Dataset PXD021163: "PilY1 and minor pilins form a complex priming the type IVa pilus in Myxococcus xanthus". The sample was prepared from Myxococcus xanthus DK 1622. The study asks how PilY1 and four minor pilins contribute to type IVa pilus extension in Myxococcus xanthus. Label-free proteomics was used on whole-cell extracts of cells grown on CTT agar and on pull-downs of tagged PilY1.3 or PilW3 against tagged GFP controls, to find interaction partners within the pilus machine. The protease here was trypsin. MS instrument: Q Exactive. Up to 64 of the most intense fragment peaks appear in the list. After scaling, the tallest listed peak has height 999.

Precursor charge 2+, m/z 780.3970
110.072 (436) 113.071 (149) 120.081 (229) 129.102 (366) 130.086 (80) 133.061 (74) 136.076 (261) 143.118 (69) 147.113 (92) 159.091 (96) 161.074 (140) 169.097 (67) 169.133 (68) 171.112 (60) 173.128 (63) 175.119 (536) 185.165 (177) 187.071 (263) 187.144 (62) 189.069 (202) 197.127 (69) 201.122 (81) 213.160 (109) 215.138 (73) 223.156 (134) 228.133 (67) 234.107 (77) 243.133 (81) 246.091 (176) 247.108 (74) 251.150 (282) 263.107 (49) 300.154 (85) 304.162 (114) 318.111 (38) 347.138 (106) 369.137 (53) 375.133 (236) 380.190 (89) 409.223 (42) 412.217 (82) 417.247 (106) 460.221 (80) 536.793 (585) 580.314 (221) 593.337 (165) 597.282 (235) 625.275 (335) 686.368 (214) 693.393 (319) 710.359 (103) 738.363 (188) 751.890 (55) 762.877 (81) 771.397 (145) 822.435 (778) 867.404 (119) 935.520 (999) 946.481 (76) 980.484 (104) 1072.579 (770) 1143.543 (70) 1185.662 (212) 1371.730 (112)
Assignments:
immonium H	110.072
immonium Y	136.076
a2+	161.074
y1+	175.119
internal GE	187.071
b2+	189.069
internal EL-CO	215.138
internal LH-CO	223.156
internal EL	243.133
b3+	246.091
internal LH	251.150
internal GEL	300.154
y2+	304.162
internal MGE	318.111
a4+	347.138
b4+	375.133
internal ELH	380.190
y3+	417.247
y8++	536.793
y4+	580.314
y9++	593.337
a6+	597.282
b6+	625.275
y11++	686.368
y5+	693.393
b7+	738.363
y12++	751.890
parent-H2O++	771.397
y6+	822.435
b8+	867.404
y7+	935.520
b9+	980.484
y8+	1072.579
b10+	1143.543
y9+	1185.662
y11+	1371.730
Matches: {"GMGELHLEIYIER": "confident"}
Modifications: none; Formula: C69H110N18O21S; Precursor error: -1.2 ppm; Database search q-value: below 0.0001; Source protein: Elongation factor G 1 (fusA1, Q1D9P5); Measured neutral mass: 1558.779 Da